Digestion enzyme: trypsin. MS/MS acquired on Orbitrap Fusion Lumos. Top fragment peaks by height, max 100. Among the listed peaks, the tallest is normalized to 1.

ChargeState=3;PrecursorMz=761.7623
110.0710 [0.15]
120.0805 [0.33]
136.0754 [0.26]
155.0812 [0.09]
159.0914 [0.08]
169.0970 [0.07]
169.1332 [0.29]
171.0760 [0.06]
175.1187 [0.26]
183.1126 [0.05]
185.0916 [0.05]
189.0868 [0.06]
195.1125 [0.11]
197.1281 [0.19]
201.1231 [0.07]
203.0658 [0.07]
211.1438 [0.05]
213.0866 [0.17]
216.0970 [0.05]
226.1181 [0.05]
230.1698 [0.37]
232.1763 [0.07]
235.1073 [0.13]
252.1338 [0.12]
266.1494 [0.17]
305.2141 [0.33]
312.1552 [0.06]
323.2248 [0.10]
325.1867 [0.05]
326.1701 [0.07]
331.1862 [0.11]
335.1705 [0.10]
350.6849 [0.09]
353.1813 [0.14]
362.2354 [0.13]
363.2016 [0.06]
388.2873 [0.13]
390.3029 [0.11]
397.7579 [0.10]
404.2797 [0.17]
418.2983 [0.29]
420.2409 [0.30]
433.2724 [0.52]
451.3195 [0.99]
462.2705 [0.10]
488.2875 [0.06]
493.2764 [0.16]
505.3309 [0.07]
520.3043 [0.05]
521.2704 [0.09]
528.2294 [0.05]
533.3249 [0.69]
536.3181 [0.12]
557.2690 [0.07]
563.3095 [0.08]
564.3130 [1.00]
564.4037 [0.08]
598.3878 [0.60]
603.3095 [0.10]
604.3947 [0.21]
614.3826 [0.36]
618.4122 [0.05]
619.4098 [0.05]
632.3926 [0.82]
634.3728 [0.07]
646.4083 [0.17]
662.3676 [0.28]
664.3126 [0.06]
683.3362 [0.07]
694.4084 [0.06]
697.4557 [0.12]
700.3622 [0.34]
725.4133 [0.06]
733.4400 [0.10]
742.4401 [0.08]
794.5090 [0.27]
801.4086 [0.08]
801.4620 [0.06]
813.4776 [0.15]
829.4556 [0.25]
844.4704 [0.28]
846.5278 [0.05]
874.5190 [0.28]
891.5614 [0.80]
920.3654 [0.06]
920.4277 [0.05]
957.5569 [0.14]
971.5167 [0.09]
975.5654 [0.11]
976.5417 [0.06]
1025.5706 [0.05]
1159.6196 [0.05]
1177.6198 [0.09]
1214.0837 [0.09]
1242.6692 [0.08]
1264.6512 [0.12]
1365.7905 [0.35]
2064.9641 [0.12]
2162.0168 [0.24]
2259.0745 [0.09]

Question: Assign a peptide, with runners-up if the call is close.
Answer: [TMTpro]-LDLDLTSDSQPPVFK[TMTpro]
Estimated probability: 0.99

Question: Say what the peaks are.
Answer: 451.3195 y1, 891.5614 y5, 533.3249 b2, 598.3878 y2, 120.0805 imm. F, 305.2141 cleaved tag, 418.2983 b1, 874.5190 b5, 794.5090 y4, 646.4083 b3, 957.5569 b6-18, 1264.6512 b9, 697.4557 y3, 975.5654 b6, 390.3029 a1, 397.7579 y4^2, 1177.6198 b8, 505.3309 a2, 618.4122 a3, 1159.6196 b8-18, 846.5278 a5

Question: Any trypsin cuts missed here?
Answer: None.